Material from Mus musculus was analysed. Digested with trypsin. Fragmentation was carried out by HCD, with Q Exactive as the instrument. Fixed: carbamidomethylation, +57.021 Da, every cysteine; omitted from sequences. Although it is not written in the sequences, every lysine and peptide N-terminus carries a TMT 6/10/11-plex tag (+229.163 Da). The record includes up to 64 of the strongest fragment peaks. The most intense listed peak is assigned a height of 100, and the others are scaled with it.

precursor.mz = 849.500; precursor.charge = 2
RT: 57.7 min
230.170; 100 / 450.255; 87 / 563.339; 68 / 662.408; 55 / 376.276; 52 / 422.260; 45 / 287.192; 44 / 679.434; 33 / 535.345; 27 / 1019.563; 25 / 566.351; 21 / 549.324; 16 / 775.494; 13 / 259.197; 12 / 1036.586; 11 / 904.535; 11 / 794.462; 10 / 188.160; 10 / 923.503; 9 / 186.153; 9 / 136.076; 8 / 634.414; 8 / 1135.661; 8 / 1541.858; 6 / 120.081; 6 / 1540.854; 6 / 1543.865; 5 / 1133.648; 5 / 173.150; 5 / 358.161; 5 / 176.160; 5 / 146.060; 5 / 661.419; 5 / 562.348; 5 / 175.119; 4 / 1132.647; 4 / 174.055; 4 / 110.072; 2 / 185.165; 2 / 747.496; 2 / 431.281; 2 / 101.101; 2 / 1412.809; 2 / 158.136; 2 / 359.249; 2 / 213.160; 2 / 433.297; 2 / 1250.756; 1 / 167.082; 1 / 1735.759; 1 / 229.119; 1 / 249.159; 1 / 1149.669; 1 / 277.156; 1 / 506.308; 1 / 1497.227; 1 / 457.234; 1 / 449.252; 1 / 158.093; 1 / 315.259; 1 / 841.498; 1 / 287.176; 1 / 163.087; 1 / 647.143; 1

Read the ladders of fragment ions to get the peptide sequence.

The 2+ precursor at m/z 849.500 corresponds to a neutral mass of 1696.985 Da.

Beginning at water plus a proton (19.018), read the y ions from the C-terminus:
y1 376.276: +357.258 = K(+229.16)
y2 566.351: +190.075 = W(+3.99)
y3 679.434: +113.083 = L/I
y4 794.462: +115.028 = D
y5 923.503: +129.041 = E
y6 1036.586: +113.083 = L/I
y7 1135.661: +99.075 = V
From the last y ion to the whole peptide (MH+): 562.33 = an unread stretch

Start at 1.007 (a proton) and follow the b series from the N-terminus:
b1 287.192: +286.185 = G with the terminal +229.16
b2 450.255: +163.063 = Y
b3 563.339: +113.084 = L/I
b4 662.408: +99.069 = V
b5 775.494: +113.086 = L/I
b6 904.535: +129.041 = E
b7 1019.563: +115.028 = D
b8 1132.647: +113.084 = L/I
Beyond the last b ion, up to the whole peptide (MH+, less water): 547.34 = an unread stretch

The match is the peptide GYIVIEDLW[+3.9949]K. Its calculated mass is 1696.981 Da. The steps do not tell L from I, so the letters chosen there are not shown by the ladders.

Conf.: fairly high
What each peak is: 136.076 is imm(Y), 185.165 is internal IV-28, 213.160 is internal IV, 229.119 is internal DL, 230.170 is whole tag, 249.159 is internal YI-28, 259.197 is a1, 277.156 is internal YI, 287.192 is b1, 358.161 is internal IED, 359.249 is y1-17, 376.276 is y1, 422.260 is a2, 450.255 is b2, 535.345 is a3, 549.324 is y2-17, 563.339 is b3, 566.351 is y2, 634.414 is a4, 661.419 is y3-18, 662.408 is b4, 679.434 is y3, 747.496 is a5, 775.494 is b5, 794.462 is y4, 904.535 is b6, 923.503 is y5, 1019.563 is b7, 1036.586 is y6, 1132.647 is b8, 1133.648 is b8+i, 1135.661 is y7